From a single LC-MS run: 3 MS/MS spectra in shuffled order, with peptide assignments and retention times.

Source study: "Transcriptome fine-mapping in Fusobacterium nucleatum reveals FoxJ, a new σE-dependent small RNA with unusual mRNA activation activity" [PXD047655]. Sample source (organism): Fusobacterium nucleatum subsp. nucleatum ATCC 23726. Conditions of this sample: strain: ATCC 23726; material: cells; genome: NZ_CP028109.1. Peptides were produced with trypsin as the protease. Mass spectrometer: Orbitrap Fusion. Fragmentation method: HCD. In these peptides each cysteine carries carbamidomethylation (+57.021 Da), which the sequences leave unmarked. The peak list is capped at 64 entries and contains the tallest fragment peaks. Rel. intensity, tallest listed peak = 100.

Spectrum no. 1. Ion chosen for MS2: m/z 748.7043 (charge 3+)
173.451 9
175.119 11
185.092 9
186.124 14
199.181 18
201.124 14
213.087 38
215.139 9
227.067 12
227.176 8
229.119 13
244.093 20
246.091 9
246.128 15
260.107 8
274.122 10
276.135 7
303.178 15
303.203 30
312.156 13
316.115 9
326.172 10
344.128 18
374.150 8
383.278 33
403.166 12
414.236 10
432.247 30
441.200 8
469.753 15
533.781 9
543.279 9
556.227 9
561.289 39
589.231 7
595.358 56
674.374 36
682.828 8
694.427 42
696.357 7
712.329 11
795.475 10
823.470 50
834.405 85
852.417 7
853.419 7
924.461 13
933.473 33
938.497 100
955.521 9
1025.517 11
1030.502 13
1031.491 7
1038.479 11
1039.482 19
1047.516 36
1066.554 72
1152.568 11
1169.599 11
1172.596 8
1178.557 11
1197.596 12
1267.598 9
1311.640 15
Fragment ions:
303.203  y(3) +GVK
432.247  y(4) +E
561.289  y(5) +E
674.374  y(6) +I
834.405  y(7) +C
933.473  y(8) +V
1047.516  y(9) +N
1178.557  y(10) +M
227.176  b(2) +LL
383.278  b(3) +R
595.358  b(5) +PD
694.427  b(6) +V
823.470  b(7) +E
938.497  b(8) +D
469.753  b(8) 2+
1066.554  b(9) +Q
533.781  b(9) 2+
1197.596  b(10) +M
1311.640  b(11) +N
414.236  y(4)-H2O
543.279  y(5)-H2O
199.181  a(2)
795.475  a(7)
1169.599  a(10)
185.092  int PD-CO
201.124  int VE-CO
213.087  int PD
229.119  int VE
244.093  int DQ
246.091  int MN
246.128  int CI-CO
260.107  int QM
274.122  int CI
312.156  int PDV
316.115  int EEG
374.150  int QMN
403.166  int CIE
441.200  int PDVE
556.227  int PDVED
Proposed peptide: LLRPDVEDQMNVCIEEGVK (0.99)
tR = 83.4 min

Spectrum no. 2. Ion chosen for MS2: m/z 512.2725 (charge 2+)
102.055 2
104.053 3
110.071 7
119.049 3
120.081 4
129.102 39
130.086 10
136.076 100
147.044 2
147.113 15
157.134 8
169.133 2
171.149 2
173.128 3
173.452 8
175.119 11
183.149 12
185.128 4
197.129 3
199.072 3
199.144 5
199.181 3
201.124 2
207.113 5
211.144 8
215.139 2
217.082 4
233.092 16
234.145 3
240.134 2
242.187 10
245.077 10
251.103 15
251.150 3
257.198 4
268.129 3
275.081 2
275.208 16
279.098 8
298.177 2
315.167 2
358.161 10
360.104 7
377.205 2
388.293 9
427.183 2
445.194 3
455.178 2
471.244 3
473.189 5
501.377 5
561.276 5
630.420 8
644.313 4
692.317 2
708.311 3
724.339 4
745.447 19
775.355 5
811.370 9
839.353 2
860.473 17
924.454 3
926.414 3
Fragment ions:
147.113  y(1) +K
275.208  y(2) +K
388.293  y(3) +L
501.377  y(4) +I
630.420  y(5) +E
745.447  y(6) +N(deam)
860.473  y(7) +D
279.098  b(2) +YD
129.102  y(1)-H2O
130.086  y(1)-NH3
257.198  y(2)-H2O
251.103  a(2)
217.082  int N(deam)E-CO
242.187  int LK
245.077  int N(deam)E
358.161  int N(deam)EI
360.104  int DN(deam)E
471.244  int N(deam)EIL
473.189  int DN(deam)EI
102.055  immonium E
136.076  immonium Y
Proposed peptide: YDN(deam)EILKK (0.99)
tR = 42.2 min

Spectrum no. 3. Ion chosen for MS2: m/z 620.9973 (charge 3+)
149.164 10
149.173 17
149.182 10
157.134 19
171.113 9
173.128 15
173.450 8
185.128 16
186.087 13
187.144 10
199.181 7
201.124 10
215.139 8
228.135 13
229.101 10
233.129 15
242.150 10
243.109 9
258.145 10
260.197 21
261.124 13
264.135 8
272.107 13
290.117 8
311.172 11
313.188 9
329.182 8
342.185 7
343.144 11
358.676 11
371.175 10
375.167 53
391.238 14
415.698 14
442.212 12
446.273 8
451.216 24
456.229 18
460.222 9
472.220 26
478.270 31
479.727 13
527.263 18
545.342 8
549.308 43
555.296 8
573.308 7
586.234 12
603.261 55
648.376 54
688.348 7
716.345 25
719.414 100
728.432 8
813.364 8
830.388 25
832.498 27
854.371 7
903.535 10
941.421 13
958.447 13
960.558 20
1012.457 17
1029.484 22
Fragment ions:
260.197  y(2) +IK
391.238  y(3) +M
478.270  y(4) +S
549.308  y(5) +A
648.376  y(6) +V
719.414  y(7) +A
832.498  y(8) +I
903.535  y(9) +A
960.558  y(10) +G
261.124  b(2) +PY
375.167  b(3) +N
472.220  b(4) +P
603.261  b(5) +M
716.345  b(6) +I
830.388  b(7) +N
958.447  b(9) +AG
1029.484  b(10) +A
586.234  b(5)-NH3
813.364  b(7)-NH3
941.421  b(9)-NH3
1012.457  b(10)-NH3
233.129  a(2)
688.348  a(6)
157.134  int AI-CO
171.113  int AV
185.128  int AI
186.087  int NA
228.135  int IN
229.101  int PM
242.150  int GAI
243.109  int NAG
258.145  int VAS
272.107  int ASM-H2O
290.117  int ASM
313.188  int AGAI
329.182  int AVAS
342.185  int PMI
343.144  int NPM
456.229  int NPMI
527.263  int PMINA
Proposed peptide: PYNPMINAGAIAVASMIK (0.99)
tR = 126.2 min